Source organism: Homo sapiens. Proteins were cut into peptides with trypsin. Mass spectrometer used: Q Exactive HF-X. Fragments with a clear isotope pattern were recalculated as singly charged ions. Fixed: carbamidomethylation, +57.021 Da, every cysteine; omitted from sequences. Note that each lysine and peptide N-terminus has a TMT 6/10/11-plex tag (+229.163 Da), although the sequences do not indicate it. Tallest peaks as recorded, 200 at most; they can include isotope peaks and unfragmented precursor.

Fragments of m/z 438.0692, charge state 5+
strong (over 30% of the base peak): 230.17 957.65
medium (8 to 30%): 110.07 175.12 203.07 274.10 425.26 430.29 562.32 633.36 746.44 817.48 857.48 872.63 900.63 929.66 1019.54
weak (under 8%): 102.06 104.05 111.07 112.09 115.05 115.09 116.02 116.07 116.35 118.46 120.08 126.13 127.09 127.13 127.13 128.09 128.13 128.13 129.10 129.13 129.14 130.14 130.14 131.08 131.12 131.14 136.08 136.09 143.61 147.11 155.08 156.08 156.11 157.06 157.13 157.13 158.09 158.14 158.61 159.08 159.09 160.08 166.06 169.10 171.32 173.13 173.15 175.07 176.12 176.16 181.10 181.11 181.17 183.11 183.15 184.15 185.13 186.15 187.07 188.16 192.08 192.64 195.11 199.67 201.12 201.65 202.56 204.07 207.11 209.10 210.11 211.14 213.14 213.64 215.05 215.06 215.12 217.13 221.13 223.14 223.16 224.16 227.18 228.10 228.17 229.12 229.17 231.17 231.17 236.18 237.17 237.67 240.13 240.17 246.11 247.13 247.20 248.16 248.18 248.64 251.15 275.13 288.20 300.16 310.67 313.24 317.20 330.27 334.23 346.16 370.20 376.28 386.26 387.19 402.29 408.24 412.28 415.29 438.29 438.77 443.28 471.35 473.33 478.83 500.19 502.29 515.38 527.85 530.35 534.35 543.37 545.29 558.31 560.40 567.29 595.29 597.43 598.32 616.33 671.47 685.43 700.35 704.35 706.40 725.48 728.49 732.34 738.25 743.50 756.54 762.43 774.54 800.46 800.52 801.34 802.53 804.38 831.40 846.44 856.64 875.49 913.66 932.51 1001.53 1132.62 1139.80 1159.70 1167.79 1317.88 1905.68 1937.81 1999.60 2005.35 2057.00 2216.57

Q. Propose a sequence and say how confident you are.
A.
- SILKGPISDALAHHLR (confident)

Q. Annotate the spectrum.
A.
957.65: b5
230.17: cleaved tag
900.63: b4
430.29: b2
633.36: y5
562.32: y4
929.66: a5
1019.54: y9
425.26: y3
274.10: int(SDA)
817.48: y7
110.07: H immonium
175.12: y1
872.63: a4
203.07: int(SD)
746.44: y6
317.20: b1
288.20: y2
128.13: reporter
130.14: reporter
183.15: int(PI-CO)
127.13: reporter
932.51: y8
129.13: reporter
415.29: int(KG)
130.14: reporter
402.29: a2
155.08: int(GP)
129.14: reporter
543.37: b3
127.09: int(GP-CO)
126.13: reporter
127.13: reporter
1139.80: a7
128.13: reporter
231.17: cleaved tag iso1
408.24: y3-NH3
175.07: int(SD-CO)
157.13: int(AL-CO)
275.13: int(HH)
209.10: int(AH)
251.15: int(HL)
185.13: int(AL)
346.16: int(AHH)
223.16: int(HL-CO)
387.19: int(ISDA)
545.29: y4-NH3
412.28: b2-H2O
1167.79: b7
616.33: y5-NH3
187.07: int(DA)
159.08: int(DA-CO)
213.14: y3^2
1001.53: y9-H2O
181.11: int(AH-CO)
1132.62: y10
300.16: int(DAL)
211.14: int(PI)
471.35: int(LK)
527.85: b6^2
158.09: y1-NH3
201.12: int(IS)
204.07: int(SD) iso1
515.38: a3
184.15: int(PI-CO) iso1
112.09: R-NH3 immonium
131.14: reporter
176.12: y1 iso1
247.13: int(HH-CO)
111.07: H immonium iso1
173.13: int(IS-CO)
128.09: int(GP-CO) iso1
224.16: int(HL-CO) iso1
800.46: y7-NH3
685.43: b9^2
210.11: int(AH) iso1
156.08: int(GP) iso1
213.64: y3^2 iso1
158.14: int(AL-CO) iso1
183.11: int(IS-H2O)
160.08: int(DA-CO) iso1
227.18: int(IL)